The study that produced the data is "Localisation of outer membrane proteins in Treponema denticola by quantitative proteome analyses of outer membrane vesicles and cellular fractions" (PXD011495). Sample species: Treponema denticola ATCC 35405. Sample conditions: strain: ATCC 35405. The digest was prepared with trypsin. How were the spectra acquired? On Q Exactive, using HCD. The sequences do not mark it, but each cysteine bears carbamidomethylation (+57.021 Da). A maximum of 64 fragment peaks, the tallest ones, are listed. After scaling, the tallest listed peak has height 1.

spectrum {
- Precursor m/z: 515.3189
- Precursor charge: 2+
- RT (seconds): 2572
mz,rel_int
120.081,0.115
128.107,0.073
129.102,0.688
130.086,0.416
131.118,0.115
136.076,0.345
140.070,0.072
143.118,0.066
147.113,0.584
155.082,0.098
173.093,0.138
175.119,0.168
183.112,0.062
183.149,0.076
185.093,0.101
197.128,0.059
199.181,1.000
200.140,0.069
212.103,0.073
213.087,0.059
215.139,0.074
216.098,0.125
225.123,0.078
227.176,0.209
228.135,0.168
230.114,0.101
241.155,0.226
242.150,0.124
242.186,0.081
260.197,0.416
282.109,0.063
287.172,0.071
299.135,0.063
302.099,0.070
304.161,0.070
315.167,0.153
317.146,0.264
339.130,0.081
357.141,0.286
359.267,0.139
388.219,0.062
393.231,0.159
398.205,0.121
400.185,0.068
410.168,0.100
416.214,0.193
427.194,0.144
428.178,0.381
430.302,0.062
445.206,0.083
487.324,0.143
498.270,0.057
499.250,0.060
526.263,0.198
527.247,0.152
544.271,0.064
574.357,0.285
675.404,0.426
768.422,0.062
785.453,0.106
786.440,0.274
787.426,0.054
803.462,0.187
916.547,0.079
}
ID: ILQTSGAVIK, 0.99
Modified residues: none
Precursor mass error: +0.2 ppm
Matched intensity: 59%
Protein: ABC transporter, ATP-binding protein, putative (TDE_2378, Q73K44)
Observed mass: 1028.623 Da
Peak annotations:
  147.113 y1 +K
  260.197 y2 +I
  359.267 y3 +V
  430.302 y4 +A
  487.324 y5 +G
  574.357 y6 +S
  675.404 y7 +T
  803.462 y8 +Q
  916.547 y9 +L
  227.176 b2 +IL
  129.102 y1-18
  130.086 y1-17
  242.186 y2-18
  785.453 y8-18
  786.440 y8-17
  393.231 y8-18(2+)
  199.181 a2
  212.103 internal QT-18
  216.098 internal SGA
  228.135 internal GAV
  230.114 internal QT
  242.150 internal LQ
  299.135 internal QTS-18
  315.167 internal SGAV
  317.146 internal QTS